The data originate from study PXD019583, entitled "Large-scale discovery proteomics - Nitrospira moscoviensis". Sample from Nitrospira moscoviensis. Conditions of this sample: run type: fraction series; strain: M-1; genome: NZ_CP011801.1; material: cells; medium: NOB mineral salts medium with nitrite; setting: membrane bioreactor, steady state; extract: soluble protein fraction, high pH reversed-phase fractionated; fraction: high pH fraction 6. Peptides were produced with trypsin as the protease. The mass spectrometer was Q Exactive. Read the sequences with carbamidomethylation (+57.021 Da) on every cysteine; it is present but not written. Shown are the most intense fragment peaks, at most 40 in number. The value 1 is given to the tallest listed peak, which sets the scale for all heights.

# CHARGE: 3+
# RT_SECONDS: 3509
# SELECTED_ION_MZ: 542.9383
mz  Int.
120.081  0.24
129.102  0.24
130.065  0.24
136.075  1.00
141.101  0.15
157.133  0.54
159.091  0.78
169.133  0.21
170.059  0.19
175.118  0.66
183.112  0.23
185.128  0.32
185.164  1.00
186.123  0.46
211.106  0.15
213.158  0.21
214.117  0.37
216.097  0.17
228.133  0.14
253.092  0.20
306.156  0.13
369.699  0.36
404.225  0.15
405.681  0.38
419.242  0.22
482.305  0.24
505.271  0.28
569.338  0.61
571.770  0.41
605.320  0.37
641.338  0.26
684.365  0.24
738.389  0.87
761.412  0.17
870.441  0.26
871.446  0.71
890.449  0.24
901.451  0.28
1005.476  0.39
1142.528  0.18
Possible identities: {"LNTGVHDEGVWLMR": 0.99}
Modified residues: none; Formula: C71H111N21O21S; Theoretical neutral mass: 1625.7984 Da; Matched intensity: 27%; Cleavages seen: 9 of 13; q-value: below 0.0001; Source protein: Putative Peptidase M16 (NITMOv2_4602, A0A0K2GJE6); Precursor neutral mass: 1625.793 Da; Residues whose order the peaks leave open: L1-N2, T3-V5, G9-V10
Fragment matches:
ion	m/z
Imm-W	159.091
y1	175.118
b2-17	211.106
b2	228.133
y2	306.156
y3	419.242
y9(2+)	571.770
y4	605.320
y6	761.412
y7	890.449
y8	1005.476
y9	1142.528
Likely also present: VIWDSPPLR [z=2] - b2 213.158, y4 482.305, y5 569.338, y6 684.365, y7 870.441